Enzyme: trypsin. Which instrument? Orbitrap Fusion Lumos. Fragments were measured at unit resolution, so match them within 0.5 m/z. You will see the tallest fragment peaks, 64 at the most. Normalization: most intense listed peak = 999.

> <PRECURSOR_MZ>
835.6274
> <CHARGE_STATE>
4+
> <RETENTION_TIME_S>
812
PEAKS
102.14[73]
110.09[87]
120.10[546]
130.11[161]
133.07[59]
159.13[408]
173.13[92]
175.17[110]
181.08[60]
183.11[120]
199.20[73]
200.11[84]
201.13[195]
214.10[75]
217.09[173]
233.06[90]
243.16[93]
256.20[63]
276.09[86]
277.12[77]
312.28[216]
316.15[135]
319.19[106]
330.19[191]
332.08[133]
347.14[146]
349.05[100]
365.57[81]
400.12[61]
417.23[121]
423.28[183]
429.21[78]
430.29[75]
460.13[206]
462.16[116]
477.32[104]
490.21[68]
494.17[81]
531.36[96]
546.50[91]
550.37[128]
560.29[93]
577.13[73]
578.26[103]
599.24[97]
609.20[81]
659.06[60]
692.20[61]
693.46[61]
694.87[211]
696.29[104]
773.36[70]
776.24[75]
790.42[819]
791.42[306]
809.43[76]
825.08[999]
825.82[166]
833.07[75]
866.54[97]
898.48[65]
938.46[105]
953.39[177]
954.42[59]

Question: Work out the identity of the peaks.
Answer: [(175.17, "y1"), (417.23, "y3"), (693.46, "y5"), (790.42, "y6"), (953.39, "y7"), (477.32, "y7++"), (694.87, "y11++"), (825.08, "y13++"), (550.37, "y13+++"), (898.48, "y14++"), (201.13, "b2"), (330.19, "b3"), (429.21, "b4"), (183.11, "b2-H2O"), (173.13, "a2"), (110.09, "immonium H"), (120.10, "immonium F"), (159.13, "immonium W"), (791.42, "y6 iso1"), (954.42, "y7 iso1")]

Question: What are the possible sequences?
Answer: ISEVFDC(+57.02)WFESGSM(+15.99)PYAQVHYPFENKR - 99%

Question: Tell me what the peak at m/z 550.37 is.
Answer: Ion: y13+++. m/z: 550.37. Corresponds to the last 13 residues (PYAQVHYPFENKR), charge 3+.

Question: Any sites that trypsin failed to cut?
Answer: Total missed: 1 (after K26).